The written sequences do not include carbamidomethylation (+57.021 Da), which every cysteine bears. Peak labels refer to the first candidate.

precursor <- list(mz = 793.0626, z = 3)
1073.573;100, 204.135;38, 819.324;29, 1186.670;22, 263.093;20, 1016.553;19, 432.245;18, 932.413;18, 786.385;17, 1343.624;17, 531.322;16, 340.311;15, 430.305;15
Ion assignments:
204.14,y2
263.09,b2
432.25,y4
531.32,y5
819.32,b8
932.41,b9
1016.55,y10
1073.57,y11
1186.67,y12
1343.62,b13-H2O
Candidate peptides:
1. MMEVAAADIQMLGGSVELVDIGK (0.90)
Error: -3.3 ppm; Matched intensity: 87%; Bonds covered: 9 of 22; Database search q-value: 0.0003; Protein's organism: Cricetulus griseus; Measured neutral mass: 2376.166 Da; Residues the ladder does not order: E3-D8, Q10-M11, G14-L18, D20-I21, G22-K23

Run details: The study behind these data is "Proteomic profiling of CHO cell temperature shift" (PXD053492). The specimen is from Cricetulus griseus. Experimental condition: strain: CHO-K1 (monoclonal antibody producing); material: cells; medium: SFM-II; treatment: temperature shift to 31 °C. Proteins were proteolysed with trypsin. Measured on Orbitrap Eclipse (HCD).